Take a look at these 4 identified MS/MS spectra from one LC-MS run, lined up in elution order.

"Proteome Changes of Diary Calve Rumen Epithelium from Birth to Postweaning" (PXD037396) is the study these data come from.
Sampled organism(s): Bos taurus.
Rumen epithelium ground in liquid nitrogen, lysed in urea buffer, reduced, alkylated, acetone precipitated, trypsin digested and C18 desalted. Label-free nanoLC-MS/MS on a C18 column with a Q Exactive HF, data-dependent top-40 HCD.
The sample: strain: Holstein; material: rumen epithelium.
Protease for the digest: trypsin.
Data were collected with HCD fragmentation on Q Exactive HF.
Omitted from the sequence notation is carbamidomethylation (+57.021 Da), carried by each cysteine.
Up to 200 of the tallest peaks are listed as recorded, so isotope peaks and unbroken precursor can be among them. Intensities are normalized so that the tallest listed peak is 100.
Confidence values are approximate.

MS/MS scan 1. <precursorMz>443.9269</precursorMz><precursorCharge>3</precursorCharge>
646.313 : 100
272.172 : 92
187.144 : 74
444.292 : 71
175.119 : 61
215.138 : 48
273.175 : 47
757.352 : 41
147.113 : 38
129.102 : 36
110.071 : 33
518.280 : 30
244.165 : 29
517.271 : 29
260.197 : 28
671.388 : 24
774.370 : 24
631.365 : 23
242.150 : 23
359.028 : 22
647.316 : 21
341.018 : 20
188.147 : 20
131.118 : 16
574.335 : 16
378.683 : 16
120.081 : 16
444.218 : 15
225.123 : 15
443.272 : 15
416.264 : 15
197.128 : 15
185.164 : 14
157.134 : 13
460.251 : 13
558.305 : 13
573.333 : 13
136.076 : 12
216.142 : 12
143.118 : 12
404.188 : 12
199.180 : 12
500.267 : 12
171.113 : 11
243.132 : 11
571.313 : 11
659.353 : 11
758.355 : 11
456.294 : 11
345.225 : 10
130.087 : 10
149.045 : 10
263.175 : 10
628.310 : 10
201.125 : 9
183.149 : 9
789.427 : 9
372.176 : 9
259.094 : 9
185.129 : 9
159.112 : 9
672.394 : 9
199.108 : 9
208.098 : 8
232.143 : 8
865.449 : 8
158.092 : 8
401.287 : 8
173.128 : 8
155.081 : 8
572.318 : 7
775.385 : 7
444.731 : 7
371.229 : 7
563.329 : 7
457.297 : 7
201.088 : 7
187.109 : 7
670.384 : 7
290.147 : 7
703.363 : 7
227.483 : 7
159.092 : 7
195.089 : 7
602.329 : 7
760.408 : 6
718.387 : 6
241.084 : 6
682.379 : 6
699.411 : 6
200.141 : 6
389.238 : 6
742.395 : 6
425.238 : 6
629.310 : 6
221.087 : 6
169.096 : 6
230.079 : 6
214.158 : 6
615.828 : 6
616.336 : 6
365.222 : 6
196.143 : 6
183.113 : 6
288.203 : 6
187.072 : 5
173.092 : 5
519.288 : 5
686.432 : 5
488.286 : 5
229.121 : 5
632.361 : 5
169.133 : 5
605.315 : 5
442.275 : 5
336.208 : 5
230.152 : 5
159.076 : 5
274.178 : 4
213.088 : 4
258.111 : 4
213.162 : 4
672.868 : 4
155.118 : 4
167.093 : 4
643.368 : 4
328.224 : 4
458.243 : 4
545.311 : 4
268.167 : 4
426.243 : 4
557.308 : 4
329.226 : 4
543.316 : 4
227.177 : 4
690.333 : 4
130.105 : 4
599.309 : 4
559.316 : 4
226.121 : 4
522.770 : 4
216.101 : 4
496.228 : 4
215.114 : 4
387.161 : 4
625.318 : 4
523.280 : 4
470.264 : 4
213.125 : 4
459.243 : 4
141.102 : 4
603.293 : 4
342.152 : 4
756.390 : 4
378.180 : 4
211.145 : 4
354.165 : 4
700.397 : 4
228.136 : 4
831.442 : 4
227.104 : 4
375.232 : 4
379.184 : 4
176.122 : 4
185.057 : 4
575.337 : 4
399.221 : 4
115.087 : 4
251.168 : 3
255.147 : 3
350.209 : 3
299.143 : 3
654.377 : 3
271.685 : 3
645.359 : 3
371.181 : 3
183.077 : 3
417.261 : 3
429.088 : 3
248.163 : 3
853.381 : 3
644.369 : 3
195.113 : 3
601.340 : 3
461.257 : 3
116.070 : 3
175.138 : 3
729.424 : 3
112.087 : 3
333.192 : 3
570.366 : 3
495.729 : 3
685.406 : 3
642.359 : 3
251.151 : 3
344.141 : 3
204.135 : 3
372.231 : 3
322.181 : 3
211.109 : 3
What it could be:
#1 KKLEAELEELK (very likely)
Backbone bonds with an ion: 9 of 10
Taxon: Bos taurus
Observed mass: 1328.759 Da
Ions assigned:
147.113,y1
260.197,y2
389.238,y3
518.280,y4
631.365,y5
760.408,y6
831.442,y7
601.340,y10 2+
129.102,b2 2+
570.366,b5
699.411,b6
350.209,b6 2+
130.087,y1-NH3
371.229,y3-H2O
500.267,y4-H2O
742.395,y6-H2O
682.379,b6-NH3
372.231,y3-H2O isotope
519.288,y4 isotope

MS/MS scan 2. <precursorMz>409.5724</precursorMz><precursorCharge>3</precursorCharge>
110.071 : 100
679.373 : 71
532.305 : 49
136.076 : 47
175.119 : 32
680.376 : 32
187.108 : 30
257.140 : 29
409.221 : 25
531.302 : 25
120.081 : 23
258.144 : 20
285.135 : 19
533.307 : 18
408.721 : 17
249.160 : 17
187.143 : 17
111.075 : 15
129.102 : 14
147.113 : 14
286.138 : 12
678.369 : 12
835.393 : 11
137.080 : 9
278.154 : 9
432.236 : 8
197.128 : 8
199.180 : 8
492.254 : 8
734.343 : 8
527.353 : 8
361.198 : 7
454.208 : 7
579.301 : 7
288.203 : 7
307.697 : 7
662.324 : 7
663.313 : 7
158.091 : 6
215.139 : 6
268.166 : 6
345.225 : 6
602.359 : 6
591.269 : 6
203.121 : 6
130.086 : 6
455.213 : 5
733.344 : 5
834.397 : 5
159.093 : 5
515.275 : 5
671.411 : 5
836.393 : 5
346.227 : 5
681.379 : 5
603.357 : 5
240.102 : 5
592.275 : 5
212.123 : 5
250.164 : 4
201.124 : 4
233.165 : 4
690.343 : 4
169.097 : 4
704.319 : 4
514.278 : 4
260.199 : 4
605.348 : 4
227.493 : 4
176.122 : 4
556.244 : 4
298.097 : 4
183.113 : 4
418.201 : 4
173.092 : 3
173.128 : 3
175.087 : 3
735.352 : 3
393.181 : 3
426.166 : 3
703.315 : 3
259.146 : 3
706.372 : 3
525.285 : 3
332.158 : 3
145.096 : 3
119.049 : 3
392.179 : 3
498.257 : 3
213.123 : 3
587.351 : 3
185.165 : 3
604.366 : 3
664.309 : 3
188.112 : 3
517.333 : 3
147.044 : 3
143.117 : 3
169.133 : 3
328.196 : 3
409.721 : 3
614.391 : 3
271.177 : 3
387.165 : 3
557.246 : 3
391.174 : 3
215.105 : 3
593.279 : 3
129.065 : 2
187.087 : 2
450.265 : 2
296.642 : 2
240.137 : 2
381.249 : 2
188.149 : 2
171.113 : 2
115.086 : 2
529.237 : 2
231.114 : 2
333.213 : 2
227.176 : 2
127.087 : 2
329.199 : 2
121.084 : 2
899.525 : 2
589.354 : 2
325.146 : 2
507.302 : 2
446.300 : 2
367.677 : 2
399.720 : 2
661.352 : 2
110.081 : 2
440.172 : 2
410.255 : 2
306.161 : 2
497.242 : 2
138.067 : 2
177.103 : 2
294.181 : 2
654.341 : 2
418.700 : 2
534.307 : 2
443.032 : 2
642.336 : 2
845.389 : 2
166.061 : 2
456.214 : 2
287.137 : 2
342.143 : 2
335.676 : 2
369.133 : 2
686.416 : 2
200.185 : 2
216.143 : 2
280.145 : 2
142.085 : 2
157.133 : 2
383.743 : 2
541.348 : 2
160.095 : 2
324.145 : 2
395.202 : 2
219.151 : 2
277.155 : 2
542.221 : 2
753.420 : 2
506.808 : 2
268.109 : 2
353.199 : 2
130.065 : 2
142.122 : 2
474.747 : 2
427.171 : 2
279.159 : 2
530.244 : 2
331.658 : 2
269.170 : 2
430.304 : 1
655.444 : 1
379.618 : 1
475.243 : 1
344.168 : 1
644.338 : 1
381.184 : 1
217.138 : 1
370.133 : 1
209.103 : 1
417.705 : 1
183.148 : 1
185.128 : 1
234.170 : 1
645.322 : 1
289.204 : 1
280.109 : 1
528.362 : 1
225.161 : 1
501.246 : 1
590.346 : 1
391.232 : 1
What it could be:
#1 DVLDEKPAVLK (very likely)
Backbone bonds with an ion: 7 of 10
Taxon: Bos taurus
Observed mass: 1225.695 Da
Ions assigned:
147.113,y1
260.199,y2
430.304,y4
527.353,y5
655.444,y6
899.525,y8
450.265,y8 2+
506.808,y9 2+
215.105,b2
129.102,y1-H2O
130.086,y1-NH3
383.743,y7-H2O 2+
187.108,a2
188.112,a2 isotope

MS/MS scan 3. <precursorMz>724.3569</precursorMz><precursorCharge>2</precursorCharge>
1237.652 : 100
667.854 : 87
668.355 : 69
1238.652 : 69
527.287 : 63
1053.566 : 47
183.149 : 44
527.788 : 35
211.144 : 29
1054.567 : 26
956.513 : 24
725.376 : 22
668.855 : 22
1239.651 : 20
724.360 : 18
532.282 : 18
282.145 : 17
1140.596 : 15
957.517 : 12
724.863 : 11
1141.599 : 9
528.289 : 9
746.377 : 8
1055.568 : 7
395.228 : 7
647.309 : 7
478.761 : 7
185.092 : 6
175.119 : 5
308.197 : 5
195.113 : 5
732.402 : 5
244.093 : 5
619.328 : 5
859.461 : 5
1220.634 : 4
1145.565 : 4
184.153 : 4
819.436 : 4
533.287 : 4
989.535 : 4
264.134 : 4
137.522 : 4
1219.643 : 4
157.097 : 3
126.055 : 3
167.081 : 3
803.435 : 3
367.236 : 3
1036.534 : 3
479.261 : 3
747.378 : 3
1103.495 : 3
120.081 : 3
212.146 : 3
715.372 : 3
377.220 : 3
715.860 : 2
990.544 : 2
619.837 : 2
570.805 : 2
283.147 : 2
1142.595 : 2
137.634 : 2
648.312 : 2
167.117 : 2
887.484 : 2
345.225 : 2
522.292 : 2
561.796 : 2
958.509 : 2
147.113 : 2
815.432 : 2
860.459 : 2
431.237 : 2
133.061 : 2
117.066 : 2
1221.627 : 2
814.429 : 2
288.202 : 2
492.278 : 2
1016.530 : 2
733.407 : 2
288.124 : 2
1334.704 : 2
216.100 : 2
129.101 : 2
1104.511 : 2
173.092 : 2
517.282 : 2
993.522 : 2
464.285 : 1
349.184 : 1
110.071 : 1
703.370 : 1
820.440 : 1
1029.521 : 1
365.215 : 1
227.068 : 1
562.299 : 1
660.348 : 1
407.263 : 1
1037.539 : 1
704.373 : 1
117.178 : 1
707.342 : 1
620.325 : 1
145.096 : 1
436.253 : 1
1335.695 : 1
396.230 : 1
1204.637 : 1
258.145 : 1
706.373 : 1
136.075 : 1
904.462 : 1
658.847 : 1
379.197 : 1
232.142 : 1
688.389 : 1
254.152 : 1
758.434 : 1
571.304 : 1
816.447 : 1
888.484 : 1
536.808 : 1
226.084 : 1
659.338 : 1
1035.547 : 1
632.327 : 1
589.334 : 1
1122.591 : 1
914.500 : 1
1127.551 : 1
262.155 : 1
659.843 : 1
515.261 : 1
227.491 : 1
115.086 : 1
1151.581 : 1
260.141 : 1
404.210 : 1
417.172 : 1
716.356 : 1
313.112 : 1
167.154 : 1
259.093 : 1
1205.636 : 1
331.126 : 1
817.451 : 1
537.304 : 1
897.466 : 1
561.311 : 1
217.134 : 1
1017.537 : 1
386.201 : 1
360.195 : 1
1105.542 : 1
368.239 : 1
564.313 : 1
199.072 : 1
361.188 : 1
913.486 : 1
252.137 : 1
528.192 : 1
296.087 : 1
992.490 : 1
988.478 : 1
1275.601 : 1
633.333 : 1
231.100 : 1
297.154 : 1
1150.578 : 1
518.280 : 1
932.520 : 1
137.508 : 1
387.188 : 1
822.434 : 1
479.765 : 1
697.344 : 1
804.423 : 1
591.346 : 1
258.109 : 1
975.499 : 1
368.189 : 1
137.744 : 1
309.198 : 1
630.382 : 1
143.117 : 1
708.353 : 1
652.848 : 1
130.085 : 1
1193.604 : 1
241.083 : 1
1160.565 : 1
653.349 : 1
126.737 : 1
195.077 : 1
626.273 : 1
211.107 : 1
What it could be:
#1 DQSQGLSPAQAFAK (very likely)
Backbone bonds with an ion: 10 of 13
Taxon: Bos taurus
Observed mass: 1446.699 Da
Ions assigned:
147.113,y1
365.215,y3
436.253,y4
564.313,y5
732.402,y7
819.436,y8
932.520,y9
989.535,y10
1204.637,y12
244.093,b2
331.126,b3
129.101,y1-H2O
130.085,y1-NH3
715.372,y7-NH3
914.500,y9-H2O
226.084,b2-H2O
227.068,b2-NH3
313.112,b3-H2O
216.100,a2
715.860,prec-NH3 2+
724.360,prec 2+
120.081,F immonium
716.356,prec-NH3 2+ isotope
724.863,prec 2+ isotope
733.407,y7 isotope
820.440,y8 isotope
990.544,y10 isotope
1205.636,y12 isotope

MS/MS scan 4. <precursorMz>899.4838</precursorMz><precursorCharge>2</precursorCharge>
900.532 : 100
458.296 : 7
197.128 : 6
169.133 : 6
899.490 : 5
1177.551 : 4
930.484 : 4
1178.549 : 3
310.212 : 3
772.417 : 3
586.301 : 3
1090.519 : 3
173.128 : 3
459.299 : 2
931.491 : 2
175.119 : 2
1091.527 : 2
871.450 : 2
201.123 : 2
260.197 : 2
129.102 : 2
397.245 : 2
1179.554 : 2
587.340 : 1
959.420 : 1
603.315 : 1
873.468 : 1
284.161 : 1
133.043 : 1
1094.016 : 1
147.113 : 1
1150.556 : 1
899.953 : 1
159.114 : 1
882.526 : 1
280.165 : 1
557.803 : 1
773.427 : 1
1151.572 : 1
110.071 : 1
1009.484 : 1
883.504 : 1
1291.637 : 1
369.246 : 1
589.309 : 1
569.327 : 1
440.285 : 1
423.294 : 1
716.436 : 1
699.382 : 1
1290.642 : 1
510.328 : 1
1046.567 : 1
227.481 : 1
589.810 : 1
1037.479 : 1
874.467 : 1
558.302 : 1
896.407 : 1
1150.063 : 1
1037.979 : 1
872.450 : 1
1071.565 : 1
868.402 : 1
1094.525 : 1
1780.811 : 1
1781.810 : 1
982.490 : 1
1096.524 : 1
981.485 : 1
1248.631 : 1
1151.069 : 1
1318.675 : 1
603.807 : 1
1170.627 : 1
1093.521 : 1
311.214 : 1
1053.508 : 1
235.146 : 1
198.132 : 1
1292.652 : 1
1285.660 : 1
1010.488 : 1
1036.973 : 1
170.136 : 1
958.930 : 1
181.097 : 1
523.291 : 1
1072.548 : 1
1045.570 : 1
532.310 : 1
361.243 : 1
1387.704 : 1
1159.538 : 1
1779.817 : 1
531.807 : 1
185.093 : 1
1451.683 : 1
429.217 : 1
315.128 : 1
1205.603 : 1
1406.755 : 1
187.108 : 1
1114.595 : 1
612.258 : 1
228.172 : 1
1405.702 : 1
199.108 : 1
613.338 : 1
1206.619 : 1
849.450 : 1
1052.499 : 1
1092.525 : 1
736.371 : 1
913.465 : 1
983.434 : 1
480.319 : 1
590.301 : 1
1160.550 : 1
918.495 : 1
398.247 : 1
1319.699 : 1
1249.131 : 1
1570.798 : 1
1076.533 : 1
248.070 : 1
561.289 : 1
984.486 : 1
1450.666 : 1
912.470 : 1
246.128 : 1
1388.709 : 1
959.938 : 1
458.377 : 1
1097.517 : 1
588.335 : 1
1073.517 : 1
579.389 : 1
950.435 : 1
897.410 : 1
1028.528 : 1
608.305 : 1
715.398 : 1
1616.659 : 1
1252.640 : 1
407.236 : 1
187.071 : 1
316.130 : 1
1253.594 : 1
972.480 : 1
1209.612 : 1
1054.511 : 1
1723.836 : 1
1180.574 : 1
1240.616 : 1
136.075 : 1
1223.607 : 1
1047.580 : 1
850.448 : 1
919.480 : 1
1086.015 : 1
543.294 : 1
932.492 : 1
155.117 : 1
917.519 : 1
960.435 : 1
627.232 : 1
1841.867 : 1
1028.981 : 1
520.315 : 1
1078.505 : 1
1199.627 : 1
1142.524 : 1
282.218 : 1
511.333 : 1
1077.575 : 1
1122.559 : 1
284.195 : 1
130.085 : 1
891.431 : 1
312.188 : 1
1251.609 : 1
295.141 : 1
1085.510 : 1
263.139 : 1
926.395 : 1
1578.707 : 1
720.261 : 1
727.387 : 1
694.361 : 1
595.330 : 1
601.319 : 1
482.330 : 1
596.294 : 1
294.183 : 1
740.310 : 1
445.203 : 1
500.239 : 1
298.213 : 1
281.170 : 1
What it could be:
#1 VKGEVDVSLPNVEGDLK (very likely)
Backbone bonds with an ion: 8 of 16
Taxon: Bos taurus
Observed mass: 1796.953 Da
Ions assigned:
147.113,y1
260.197,y2
561.289,y5
871.450,y8
1071.565,y10
1170.627,y11
1285.660,y12
1570.798,y15
228.172,b2
129.102,y1-H2O
130.085,y1-NH3
872.450,y8 isotope